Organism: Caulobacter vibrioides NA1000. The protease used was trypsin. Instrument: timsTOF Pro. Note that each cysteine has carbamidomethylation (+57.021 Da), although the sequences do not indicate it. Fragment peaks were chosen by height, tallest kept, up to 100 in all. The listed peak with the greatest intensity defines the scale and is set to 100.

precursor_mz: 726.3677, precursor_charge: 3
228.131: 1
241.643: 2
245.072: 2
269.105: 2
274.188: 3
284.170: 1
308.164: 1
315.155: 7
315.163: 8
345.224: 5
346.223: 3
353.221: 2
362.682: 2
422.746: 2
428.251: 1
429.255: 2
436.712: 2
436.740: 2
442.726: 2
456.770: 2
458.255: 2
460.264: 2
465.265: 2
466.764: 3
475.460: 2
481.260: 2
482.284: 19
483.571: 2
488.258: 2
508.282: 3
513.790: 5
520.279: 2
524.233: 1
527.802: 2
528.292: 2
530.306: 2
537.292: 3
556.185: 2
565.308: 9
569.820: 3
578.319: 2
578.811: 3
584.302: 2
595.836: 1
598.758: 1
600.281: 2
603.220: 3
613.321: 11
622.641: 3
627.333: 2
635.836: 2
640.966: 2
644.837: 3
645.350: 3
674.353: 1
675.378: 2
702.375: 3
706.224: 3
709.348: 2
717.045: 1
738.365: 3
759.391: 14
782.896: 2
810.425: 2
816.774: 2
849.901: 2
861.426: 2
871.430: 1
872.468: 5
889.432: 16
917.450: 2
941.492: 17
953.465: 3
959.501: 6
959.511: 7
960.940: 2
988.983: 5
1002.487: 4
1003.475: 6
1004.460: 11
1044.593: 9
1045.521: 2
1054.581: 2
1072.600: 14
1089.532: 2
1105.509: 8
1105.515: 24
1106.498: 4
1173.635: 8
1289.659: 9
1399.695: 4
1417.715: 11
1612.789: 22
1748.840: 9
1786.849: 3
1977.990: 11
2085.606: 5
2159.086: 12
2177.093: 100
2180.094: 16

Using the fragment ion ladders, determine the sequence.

Precursor m/z 726.3677 at 3+ works out to 2176.081 Da neutral mass.

y series read C-terminus first; origin at water plus a proton (19.018):
y2 274.188: +255.170 = maybe R + V; order not shown
y3 345.224: +71.036 = A
y4 482.284: +137.060 = H
y5 613.321: +131.037 = M
y7 889.432: +276.111 = maybe E + F; order not shown
y8 1004.460: +115.028 = D
y9 1105.509: +101.049 = T
y? 1612.789: +507.280 = a gap, not read here
Taking the last y ion from MH+ leaves 564.30 = a gap, not read here

b series | from N-terminus | start H+ (1.007):
b? 315.163: +314.156 = maybe K + W, or Q + W; order not shown
b? 428.251: +113.088 = L/I
b? 565.308: +137.057 = H
b? 702.375: +137.067 = H
b? 759.391: +57.016 = G
b? 872.468: +113.077 = L/I
b? 959.501: +87.033 = S
b? 1072.600: +113.099 = L/I
b? 1173.635: +101.035 = T
b? 1417.715: +244.080 = maybe D + E, or M(+15.99) + P; order not shown

From b 1417.715, y 889.432 and the neutral mass: 129.05 = E
From b 1417.715, y 613.321 and the neutral mass: 147.06 = F

These steps get as far as <gap 314.156>LHHGLSLTDEFMHA<gap 255.170>, leaving the gaps open. Mass does not tell L from I, so L stands for either.

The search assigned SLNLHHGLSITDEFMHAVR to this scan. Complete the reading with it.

SLN accounts for the 314.156 gap (calc. 314.159).
VR accounts for the 255.170 gap (calc. 255.170).
Peptide mass: 2176.085 Da (calculated).

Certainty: 99%
Assignments: 274.188 = y2, 345.224 = y3, 482.284 = y4, 241.643 = y4++, 613.321 = y5, 889.432 = y7, 1004.460 = y8, 1105.509 = y9, 738.365 = y13++, 1612.789 = y14, 988.983 = y17++, 1045.521 = y18++, 315.163 = b3, 428.251 = b4, 565.308 = b5, 702.375 = b6, 759.391 = b7, 872.468 = b8, 436.740 = b8++, 959.501 = b9, 1072.600 = b10, 1173.635 = b11, 644.837 = b12++, 1417.715 = b13, 709.348 = b13++, 782.896 = b14++, 465.265 = y4-NH3, 871.430 = y7-H2O, 436.712 = y7-NH3++, 941.492 = b9-H2O, 1054.581 = b10-H2O, 527.802 = b10-H2O++, 528.292 = b10-NH3++, 578.319 = b11-H2O++, 578.811 = b11-NH3++, 635.836 = b12-H2O++, 1399.695 = b13-H2O, 1044.593 = a10, 2177.093 = precursor, 269.105 = internal MH